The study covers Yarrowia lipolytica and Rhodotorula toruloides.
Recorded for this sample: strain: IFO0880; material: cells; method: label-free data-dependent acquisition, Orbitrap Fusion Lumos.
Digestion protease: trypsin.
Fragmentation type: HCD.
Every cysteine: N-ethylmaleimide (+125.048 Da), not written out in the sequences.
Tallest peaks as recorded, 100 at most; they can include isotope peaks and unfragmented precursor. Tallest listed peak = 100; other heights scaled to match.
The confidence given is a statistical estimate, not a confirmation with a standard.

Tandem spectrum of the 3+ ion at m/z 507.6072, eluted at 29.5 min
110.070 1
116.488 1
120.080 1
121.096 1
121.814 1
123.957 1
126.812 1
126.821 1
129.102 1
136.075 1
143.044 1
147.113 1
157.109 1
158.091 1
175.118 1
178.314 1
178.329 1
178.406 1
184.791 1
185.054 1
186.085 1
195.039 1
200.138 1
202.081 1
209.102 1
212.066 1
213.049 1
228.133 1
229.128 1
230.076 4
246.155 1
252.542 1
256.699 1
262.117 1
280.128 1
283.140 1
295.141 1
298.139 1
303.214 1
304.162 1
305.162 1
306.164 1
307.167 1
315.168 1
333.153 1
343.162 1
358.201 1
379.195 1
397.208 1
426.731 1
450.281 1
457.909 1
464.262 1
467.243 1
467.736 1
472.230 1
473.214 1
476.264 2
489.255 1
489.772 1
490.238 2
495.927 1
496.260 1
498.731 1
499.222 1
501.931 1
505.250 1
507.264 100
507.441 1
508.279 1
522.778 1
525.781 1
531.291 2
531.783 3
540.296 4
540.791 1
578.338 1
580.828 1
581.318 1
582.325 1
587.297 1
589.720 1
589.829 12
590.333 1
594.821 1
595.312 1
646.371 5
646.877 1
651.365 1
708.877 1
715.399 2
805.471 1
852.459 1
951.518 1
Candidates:
1. DNIVQVHHQFRK	confident, 99%
Theoretical neutral mass: 1519.8008 Da
Mass error: -0.7 ppm
Bond coverage: 10 of 11
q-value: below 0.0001
Precursor neutral mass: 1519.800 Da
Cleavage: one end was not made by the enzyme
Order taken from the database: D1-N2
Peak assignments:
Imm-H 110.07
Imm-F 120.08
y1-H2O 129.10
y1 147.11
int(NI-CO) 200.14
a2 202.08
b2-H2O 212.07
b2-NH3 213.05
int(NI) 228.13
b2 230.08
y2 303.21
a3 315.17
b3 343.16
y5++ 358.20
y6++ 426.73
y3 450.28
int(VQVH) 464.26
y7++ 476.26
precursor-NH3+++ 501.93
y8-NH3++ 531.78
y8++ 540.30
y4 578.34
y9-NH3++ 581.32
y9++ 589.83
y9++ iso1 590.33
y10++ 646.37
y10++ iso1 646.88
y5 715.40
y6 852.46
y7 951.52